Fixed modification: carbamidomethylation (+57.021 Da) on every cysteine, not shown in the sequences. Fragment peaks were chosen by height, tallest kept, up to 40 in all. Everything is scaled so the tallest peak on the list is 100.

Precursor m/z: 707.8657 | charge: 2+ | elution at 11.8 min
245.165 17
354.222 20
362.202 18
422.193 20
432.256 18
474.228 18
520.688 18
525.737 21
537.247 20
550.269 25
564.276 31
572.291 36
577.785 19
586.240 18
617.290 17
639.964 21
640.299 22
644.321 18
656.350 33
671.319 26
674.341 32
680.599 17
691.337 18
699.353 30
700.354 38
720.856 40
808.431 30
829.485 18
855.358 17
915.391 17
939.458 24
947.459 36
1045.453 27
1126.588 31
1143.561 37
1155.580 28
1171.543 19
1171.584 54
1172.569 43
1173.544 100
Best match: AQQEERLEGINK, tentative
Measured neutral mass: 1413.717 Da
Peak assignments:
829.485,y7
586.240,b5
577.785,b10²⁺
656.350,y6-NH3
699.353,precursor-NH3²⁺

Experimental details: Organism of origin: Mus musculus. The study asks how macrophage metabolism and proteome are reprogrammed in two mouse models of beta-globin disorders: Berkeley sickle cell mice (Berk-ss) and beta-thalassemia mice (Hbbth3/+). Both are compared with background C57BL6/J mice. Spleen macrophages, liver macrophages and peripheral blood mononuclear cells were profiled by metabolomics and proteomics. Sample details: material: spleen macrophages; health: beta-thalassemia; genotype: Hbbth3/+ (heterozygous beta1/beta2 globin deletion). Proteolytic enzyme: trypsin. The instrument in this experiment was timsTOF Pro 2.